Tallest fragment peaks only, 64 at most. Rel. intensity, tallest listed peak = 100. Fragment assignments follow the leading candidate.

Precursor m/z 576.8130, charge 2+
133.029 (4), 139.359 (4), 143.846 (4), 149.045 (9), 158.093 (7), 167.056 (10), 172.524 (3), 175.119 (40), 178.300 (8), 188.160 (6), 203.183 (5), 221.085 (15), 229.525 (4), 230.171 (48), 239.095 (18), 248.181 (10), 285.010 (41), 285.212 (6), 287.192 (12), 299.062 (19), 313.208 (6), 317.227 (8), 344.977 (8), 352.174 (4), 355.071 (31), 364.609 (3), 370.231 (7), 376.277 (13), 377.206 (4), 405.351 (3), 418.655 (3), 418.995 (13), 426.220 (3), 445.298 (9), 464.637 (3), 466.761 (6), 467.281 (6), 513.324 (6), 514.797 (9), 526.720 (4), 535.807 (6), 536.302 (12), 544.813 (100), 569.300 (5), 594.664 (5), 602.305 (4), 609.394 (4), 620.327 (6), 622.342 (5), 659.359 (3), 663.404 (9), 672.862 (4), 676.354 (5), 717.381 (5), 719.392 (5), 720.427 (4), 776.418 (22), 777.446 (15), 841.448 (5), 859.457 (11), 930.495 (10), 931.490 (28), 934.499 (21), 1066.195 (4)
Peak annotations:
175.12,y1 +R
426.22,y4 +GGH
622.34,y6 +PV
719.39,y7 +P
776.42,y8 +G
377.21,b1 +(+229.16)-M(+15.99)
841.45,b7
158.09,y1-NH3
352.17,y3-NH3
370.23,b2-CH4SO
467.28,b3-CH4SO
663.40,b5-CH4SO
720.43,b6-CH4SO
777.45,b7-CH4SO
544.81,parent-CH4SO++
230.17,intact tag
Interpretation: (+229.16)-M(+15.99)GPPVGGHR (high, 90%)
Elemental formula: C46[13C]4H82N15[15N]O13S
Calculated monoisotopic mass: 1151.6073 Da
Error: +3.6 ppm
Share of listed intensity explained: 39%
Backbone bonds with an ion: 6 of 8
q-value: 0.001
Protein's organism: Mus musculus
Neutral mass: 1151.611 Da
Order not shown by the fragments: P4-V5

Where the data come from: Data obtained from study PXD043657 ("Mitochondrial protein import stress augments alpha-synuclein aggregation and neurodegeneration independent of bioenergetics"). The biological material was derived from Mus musculus. Recorded for this sample: material: spinal cord, Triton X-100 insoluble fraction; extract: 0.5% Triton X-100 insoluble fraction. Cleaved with trypsin. Mass spectrometer used: Orbitrap Fusion Lumos.